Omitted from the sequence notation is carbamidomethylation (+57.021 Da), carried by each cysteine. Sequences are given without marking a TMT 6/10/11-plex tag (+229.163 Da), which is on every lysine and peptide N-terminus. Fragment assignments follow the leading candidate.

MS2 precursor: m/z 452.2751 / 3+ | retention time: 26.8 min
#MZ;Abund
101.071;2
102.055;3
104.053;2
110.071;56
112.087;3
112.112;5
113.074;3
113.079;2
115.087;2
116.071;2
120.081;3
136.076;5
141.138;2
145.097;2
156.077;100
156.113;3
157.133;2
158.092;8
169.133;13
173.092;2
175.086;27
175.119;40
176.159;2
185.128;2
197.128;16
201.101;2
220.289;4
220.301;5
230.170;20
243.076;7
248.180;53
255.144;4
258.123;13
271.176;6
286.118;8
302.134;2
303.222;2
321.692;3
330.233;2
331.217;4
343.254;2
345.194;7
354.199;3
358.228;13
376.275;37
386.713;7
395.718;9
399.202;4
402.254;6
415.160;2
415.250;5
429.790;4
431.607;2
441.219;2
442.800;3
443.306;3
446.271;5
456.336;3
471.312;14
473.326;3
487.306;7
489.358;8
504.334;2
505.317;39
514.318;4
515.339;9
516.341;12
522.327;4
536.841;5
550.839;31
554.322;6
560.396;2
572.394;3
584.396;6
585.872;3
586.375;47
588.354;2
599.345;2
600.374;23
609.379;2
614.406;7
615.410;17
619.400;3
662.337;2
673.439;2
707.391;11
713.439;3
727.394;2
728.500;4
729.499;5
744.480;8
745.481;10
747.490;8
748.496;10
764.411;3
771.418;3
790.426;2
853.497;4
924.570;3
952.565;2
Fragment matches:
376.275  y1 +K
505.317  y2 +E
321.692  y3++ +H
771.418  y4 +E
343.254  b1 +L
471.312  b2 +Q
584.396  b3 +L
713.439  b4 +E
487.306  y2-H2O
446.271  p-H2O+++
101.071  immonium Q
102.055  immonium E
110.071  immonium H
230.170  tag ion
Suggested sequence: LQLEHEK (99%)
Calculated monoisotopic mass: 1353.8022 Da
Precursor mass error: +0.9 ppm
Protein: DUF2207 domain-containing protein (DQK91_17735, A0A6P1ZFX4)
Species: Oceanidesulfovibrio marinus

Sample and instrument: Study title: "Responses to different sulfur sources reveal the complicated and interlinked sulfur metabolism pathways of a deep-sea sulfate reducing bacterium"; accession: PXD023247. The sample analysed here came from Oceanidesulfovibrio marinus. The protease here was trypsin. Peptides were fragmented with HCD and the spectra were recorded on Q Exactive Plus.